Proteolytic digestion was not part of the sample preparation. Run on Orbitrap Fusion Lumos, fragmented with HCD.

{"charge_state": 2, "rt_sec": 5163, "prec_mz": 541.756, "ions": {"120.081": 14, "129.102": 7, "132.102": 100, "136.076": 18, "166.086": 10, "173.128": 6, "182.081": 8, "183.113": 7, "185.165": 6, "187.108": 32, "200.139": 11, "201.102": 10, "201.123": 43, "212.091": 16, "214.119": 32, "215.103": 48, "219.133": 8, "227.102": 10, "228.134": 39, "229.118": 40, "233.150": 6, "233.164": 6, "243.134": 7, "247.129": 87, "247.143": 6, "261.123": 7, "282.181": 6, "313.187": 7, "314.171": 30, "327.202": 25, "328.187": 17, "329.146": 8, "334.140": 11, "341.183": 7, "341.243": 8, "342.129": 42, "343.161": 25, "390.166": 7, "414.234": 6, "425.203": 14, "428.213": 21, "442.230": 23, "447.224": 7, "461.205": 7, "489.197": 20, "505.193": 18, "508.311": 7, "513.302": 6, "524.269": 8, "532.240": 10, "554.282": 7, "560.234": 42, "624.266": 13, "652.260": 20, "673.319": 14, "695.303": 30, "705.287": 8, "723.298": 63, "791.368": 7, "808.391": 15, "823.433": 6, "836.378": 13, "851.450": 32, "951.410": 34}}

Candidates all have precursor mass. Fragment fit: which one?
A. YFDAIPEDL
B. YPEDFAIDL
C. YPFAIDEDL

B

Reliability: 99%
Peak labels: 120.081 F immonium; 132.102 y1; 136.076 Y immonium; 229.118 y2-H2O; 247.129 y2; 261.123 b2; 334.140 internal-DFA; 342.129 internal-PED; 390.166 b3; 447.224 internal-DFAI; 489.197 internal-PEDF; 505.193 b4; 560.234 internal-PEDFA; 624.266 a5; 652.260 b5; 673.319 internal-PEDFAI; 695.303 a6; 705.287 b6-H2O; 723.298 b6; 808.391 a7; 836.378 b7; 951.410 b8